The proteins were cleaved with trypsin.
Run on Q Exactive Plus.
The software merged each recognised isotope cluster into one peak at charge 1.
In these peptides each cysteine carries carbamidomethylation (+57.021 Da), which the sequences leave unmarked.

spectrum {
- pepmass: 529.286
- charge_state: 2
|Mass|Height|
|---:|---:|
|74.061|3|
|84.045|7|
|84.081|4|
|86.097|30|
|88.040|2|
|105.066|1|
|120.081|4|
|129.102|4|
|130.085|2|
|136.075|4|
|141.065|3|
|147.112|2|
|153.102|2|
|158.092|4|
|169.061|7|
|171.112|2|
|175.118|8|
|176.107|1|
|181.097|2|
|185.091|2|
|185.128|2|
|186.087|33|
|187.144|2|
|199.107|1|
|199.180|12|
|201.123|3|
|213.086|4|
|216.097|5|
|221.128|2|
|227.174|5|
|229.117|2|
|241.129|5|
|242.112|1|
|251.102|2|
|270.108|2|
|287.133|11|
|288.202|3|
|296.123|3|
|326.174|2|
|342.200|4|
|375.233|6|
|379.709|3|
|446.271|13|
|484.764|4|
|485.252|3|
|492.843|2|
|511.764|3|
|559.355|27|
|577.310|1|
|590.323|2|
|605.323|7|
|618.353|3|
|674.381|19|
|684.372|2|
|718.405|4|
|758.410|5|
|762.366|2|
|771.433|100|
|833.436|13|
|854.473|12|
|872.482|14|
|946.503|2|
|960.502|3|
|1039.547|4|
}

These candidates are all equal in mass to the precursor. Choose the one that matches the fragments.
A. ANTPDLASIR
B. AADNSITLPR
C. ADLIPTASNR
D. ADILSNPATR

It's A: ANTPDLASIR.

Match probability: 99%
Peak labels: 175.118: y1, 288.202: y2, 375.233: y3, 446.271: y4, 559.355: y5, 674.381: y6, 771.433: y7, 872.482: y8, 186.087: b2, 287.133: b3, 854.473: y8-H2O, 484.764: y9-H2O(2+), 485.252: y9-NH3(2+), 169.061: b2-NH3, 270.108: b3-NH3, 158.092: a2, 171.112: internal TP-CO, 181.097: internal TP-H2O, 185.091: internal PD-CO, 185.128: internal LA, 199.107: internal TP, 201.123: internal SI, 213.086: internal PD, 216.097: internal NT, 229.117: internal DL, 74.061: imm T, 86.097: imm L/I, 88.040: imm D